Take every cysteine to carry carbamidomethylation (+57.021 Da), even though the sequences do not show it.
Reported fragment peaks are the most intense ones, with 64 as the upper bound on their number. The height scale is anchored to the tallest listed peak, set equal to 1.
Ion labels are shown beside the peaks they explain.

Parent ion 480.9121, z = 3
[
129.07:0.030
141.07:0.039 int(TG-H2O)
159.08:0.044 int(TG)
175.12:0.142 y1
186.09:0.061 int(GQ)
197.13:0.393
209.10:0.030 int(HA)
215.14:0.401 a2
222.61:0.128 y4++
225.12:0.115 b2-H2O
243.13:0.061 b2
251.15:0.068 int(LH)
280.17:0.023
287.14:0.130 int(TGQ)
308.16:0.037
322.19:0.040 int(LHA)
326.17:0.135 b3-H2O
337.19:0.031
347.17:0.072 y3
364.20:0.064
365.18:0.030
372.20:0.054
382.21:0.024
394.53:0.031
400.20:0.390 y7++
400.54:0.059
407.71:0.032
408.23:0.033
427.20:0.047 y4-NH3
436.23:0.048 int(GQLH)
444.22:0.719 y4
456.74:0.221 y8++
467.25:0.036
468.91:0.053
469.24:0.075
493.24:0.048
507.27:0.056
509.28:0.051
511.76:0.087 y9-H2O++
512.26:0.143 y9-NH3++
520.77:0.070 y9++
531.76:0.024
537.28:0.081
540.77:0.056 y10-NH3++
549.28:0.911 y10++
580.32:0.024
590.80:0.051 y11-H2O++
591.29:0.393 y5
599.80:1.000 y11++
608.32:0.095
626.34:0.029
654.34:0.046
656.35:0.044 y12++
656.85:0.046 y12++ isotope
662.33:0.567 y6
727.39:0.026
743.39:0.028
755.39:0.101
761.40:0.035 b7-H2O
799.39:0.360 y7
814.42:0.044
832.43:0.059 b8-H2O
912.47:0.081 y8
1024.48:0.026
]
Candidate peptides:
1. ELTGQLHAFPGDR (0.99)
PTMs: none
Chemical formula: C63H97N19O20
Calculated monoisotopic mass: 1439.7157 Da
Precursor mass error: -0.9 ppm
Matched intensity: 80%
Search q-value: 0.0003
Source protein: 6,7-dimethyl-8-ribityllumazine synthase (ribH, A0A0D8FVQ7)
Protein's organism: Ferrimicrobium acidiphilum
Observed mass: 1439.714 Da
Cleavage: one end was not made by the enzyme
Order taken from the database: G11-D12

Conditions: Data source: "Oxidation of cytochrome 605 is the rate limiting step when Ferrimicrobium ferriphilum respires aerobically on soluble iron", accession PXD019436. The sample derives from Ferrimicrobium acidiphilum DSM 19497. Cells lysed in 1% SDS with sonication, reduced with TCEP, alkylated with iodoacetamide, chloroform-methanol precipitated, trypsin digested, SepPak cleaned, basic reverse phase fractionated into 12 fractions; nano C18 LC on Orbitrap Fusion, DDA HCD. Sample conditions: strain: DSM 19497; material: cells. The protein sample was treated with trypsin for digestion. Data were collected with HCD fragmentation on Orbitrap Fusion.